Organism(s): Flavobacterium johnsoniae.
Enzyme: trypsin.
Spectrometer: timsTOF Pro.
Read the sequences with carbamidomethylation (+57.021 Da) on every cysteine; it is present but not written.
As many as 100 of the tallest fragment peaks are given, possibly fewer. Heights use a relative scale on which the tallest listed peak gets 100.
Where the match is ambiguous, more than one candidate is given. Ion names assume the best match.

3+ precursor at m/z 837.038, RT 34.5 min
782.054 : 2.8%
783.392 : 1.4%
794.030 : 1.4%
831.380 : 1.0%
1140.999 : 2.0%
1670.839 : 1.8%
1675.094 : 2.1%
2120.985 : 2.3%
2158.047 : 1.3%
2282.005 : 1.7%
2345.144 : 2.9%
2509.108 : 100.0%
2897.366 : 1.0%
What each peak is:
2120.985 → y20
1140.999 → y21^2
831.380 → precursor-NH3^3
2509.108 → precursor
Proposed peptide: MPCGGGTQAGPFHSQTNEAWFTK
Posterior probability: 60%